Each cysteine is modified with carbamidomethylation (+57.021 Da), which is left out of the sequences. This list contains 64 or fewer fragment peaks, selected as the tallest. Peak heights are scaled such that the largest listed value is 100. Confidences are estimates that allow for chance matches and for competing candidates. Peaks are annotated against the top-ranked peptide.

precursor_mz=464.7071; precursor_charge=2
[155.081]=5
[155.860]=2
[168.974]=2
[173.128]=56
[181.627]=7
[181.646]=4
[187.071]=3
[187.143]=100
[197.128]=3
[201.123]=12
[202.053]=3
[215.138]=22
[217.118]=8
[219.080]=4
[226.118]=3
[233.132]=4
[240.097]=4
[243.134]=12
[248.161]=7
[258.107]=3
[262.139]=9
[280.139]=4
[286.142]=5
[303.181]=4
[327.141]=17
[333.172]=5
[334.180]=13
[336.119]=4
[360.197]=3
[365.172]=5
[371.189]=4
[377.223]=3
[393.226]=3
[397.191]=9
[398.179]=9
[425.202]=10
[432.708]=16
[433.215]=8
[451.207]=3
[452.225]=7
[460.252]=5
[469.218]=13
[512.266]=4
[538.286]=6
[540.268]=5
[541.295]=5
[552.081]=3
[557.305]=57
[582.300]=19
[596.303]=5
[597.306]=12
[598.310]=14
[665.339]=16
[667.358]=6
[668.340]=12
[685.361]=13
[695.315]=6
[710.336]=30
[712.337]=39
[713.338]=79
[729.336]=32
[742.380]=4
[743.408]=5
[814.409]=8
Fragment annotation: y2 +DK = 262.139 | y3 +Y = 425.202 | y4 +L = 538.286 | y6 +GD = 710.336 | b2 +AM[Oxidation] = 219.080 | b2-64 = 155.081 | prec-64(2+) = 432.708
Proposed peptide: AM[Oxidation]GDLYDK
Posterior probability: 90%
Other possibilities: none
Mass error: -1.2 ppm
Backbone bonds with an ion: 4 of 7
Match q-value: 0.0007
Organism: Saccharomyces cerevisiae

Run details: Derived from Saccharomyces cerevisiae. Recorded for this sample: strain: BY4741; material: isolated vacuoles; genotype: vps35 deletion; time: stationary phase. Enzyme used for proteolysis: trypsin. Tandem mass spectra were obtained on Orbitrap Eclipse by means of HCD fragmentation.